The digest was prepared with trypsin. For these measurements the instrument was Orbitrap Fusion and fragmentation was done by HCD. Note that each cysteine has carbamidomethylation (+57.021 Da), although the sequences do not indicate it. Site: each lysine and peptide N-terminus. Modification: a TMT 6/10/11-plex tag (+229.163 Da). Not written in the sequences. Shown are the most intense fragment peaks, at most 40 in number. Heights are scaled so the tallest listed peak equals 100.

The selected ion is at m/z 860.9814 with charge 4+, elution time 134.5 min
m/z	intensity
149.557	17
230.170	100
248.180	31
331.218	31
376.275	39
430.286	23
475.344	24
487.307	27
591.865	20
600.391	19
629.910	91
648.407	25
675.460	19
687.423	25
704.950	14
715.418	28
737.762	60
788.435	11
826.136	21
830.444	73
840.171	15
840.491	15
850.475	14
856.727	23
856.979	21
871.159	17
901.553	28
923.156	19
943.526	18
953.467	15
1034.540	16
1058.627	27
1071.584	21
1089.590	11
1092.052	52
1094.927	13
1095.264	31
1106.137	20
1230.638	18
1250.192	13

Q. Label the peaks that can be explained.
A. 376.275 y1+ +K; 475.344 y2+ +V; 675.460 y4+ +TV; 901.553 y6+ +PE; 629.910 y7++ +K; 687.423 y8++ +D; 1106.137 y15++; 737.762 y15+++; 871.159 y19+++; 331.218 b1+ +T; 430.286 b2+ +V; 487.307 b3+ +G; 600.391 b4+ +I; 715.418 b5+ +D; 830.444 b6+ +D; 943.526 b7+ +I; 1230.638 b10+ +TGE; 1034.540 b17++; 1092.052 b18++ +D; 856.727 precursor-NH3++++; 230.170 tag ion; 856.979 precursor-NH3++++ isotope

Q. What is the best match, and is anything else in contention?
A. TVGIDDITGEPLVQREDDKPETVVK (prob. 0.99)